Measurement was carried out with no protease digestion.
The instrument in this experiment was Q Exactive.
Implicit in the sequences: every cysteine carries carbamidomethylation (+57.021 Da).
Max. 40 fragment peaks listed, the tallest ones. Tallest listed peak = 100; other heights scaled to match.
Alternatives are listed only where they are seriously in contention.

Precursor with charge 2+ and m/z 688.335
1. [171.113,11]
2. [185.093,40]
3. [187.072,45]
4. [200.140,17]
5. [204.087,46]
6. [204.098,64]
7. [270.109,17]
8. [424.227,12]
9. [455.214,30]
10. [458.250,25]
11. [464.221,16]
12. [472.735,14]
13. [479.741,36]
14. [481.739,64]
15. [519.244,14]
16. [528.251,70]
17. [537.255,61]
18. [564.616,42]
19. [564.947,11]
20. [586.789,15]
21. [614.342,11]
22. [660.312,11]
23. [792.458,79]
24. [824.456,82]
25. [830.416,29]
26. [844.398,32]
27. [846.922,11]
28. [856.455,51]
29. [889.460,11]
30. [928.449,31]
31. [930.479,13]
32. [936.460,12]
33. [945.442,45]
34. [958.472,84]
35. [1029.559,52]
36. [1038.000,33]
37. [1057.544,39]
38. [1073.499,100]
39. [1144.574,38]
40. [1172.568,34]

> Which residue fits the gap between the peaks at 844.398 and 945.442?
Delta = 101.044; match: threonine (T) (residue mass 101.048).

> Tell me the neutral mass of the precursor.
1374.655 Da, from (m/z − 1.00728) × 2.

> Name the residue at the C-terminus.
The residue is asparagine (N).

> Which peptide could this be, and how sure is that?
DPGFRSPSTQVAN (confidence 99%)

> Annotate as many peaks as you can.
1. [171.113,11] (n/a)
2. [185.093,40] (a2)
3. [187.072,45] (y2-17)
4. [200.140,17] (n/a)
5. [204.087,46] (n/a)
6. [204.098,64] (y2)
7. [270.109,17] (b3)
8. [424.227,12] (n/a)
9. [455.214,30] (n/a)
10. [458.250,25] (internal PGFR)
11. [464.221,16] (b9-18(2+))
12. [472.735,14] (n/a)
13. [479.741,36] (n/a)
14. [481.739,64] (n/a)
15. [519.244,14] (n/a)
16. [528.251,70] (b10-18(2+))
17. [537.255,61] (b10(2+))
18. [564.616,42] (n/a)
19. [564.947,11] (n/a)
20. [586.789,15] (b11(2+))
21. [614.342,11] (n/a)
22. [660.312,11] (b6)
23. [792.458,79] (n/a)
24. [824.456,82] (n/a)
25. [830.416,29] (n/a)
26. [844.398,32] (b8)
27. [846.922,11] (n/a)
28. [856.455,51] (n/a)
29. [889.460,11] (n/a)
30. [928.449,31] (n/a)
31. [930.479,13] (n/a)
32. [936.460,12] (n/a)
33. [945.442,45] (b9)
34. [958.472,84] (n/a)
35. [1029.559,52] (n/a)
36. [1038.000,33] (n/a)
37. [1057.544,39] (n/a)
38. [1073.499,100] (b10)
39. [1144.574,38] (a11)
40. [1172.568,34] (b11)

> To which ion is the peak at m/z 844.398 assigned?
m/z 844.398 is assigned as b8, that is, the first 8 residues (DPGFRSPS), charge 1+.